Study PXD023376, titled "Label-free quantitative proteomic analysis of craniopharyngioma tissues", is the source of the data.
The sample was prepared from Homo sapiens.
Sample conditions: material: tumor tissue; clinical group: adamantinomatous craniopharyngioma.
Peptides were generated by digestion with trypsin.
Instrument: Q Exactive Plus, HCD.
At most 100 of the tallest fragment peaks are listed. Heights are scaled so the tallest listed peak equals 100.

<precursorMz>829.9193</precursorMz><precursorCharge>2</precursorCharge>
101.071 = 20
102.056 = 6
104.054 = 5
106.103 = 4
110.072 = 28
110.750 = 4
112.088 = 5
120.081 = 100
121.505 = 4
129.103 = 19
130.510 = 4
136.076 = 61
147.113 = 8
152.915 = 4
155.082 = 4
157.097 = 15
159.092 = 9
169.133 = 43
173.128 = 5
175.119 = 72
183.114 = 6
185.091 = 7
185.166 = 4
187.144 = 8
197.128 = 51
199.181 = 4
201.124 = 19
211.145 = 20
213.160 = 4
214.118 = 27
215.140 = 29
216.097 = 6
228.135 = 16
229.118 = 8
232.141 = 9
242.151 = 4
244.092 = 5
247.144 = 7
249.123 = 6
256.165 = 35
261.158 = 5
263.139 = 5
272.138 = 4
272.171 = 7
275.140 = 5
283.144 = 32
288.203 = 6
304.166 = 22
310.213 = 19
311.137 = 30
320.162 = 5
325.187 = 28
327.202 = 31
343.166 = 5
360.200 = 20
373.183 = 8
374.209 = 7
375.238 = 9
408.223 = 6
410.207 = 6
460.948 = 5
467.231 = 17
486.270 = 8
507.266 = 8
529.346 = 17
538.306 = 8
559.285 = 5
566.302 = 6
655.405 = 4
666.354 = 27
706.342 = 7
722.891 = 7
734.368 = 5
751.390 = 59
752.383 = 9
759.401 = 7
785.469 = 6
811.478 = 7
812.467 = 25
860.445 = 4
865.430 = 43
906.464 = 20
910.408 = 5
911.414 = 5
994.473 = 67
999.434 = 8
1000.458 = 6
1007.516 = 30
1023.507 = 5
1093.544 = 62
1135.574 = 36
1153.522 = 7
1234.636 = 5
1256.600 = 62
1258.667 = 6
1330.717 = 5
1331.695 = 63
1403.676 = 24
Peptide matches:
* VGVFYVENPFFGQR (99%)
Mods: none
Error: -0.7 ppm
Bond coverage: 10 of 13
Protein: Protein-arginine deiminase type-2 (PADI2, Q9Y2J8)
Organism: Homo sapiens
Observed mass: 1657.824 Da
Fragment ions: 101.071: imm(Q) | 102.056: imm(E) | 112.088: imm(R-NH3) | 120.081: imm(F) | 129.103: a2+ | 136.076: imm(Y) | 157.097: b2+ | 175.119: y1+ | 201.124: int VE-CO | 216.097: int EN-CO | 229.118: int VE | 244.092: int EN | 247.144: int VF | 256.165: b3+ | 263.139: int YV | 283.144: int FY-CO | 304.166: int GVF | 311.137: int FY | 360.200: y3+ | 410.207: int VFY | 467.231: int GVFY | 507.266: y4+ | 538.306: a5+ | 566.302: b5+ | 734.368: y6-NH3+ | 751.390: y6+ | 865.430: y7+ | 994.473: y8+ | 1093.544: y9+ | 1256.600: y10+ | 1403.676: y11+